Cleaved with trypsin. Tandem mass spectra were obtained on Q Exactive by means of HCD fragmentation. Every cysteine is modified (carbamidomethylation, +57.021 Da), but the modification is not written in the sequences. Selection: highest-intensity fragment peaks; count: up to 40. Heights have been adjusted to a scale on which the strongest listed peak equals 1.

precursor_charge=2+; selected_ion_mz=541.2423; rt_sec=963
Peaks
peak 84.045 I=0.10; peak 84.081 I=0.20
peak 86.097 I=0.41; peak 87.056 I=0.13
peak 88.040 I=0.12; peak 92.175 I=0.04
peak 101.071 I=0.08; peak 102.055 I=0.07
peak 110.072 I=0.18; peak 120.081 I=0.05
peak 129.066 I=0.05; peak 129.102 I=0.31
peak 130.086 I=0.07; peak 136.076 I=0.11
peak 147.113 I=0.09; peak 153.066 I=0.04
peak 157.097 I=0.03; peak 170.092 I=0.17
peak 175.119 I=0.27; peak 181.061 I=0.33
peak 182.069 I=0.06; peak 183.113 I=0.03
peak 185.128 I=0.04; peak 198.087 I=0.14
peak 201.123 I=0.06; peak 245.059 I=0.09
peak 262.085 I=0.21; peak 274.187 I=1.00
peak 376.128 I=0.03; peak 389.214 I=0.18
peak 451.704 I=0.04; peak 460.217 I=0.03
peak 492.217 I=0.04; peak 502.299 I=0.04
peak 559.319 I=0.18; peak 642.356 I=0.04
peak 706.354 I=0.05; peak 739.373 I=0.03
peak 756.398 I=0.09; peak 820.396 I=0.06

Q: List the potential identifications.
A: NM[Oxidation]NM[Oxidation]GIDVR
Probability correct: 0.99

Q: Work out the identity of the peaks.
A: 175.119 y1+; 274.187 y2+; 389.214 y3+; 502.299 y4+; 559.319 y5+; 706.354 y6+; 820.396 y7+; 262.085 b2+; 376.128 b3+; 642.356 y6-CH4SO+; 756.398 y7-CH4SO+; 198.087 b2-CH4SO+; 245.059 b2-NH3+; 87.056 a1+; 86.097 imm(L/I); 88.040 imm(D)

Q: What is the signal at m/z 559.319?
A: Ion: y5+. m/z: 559.319. Corresponds to the last 5 residues (GIDVR), charge 1+.

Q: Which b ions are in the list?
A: b2 and b3.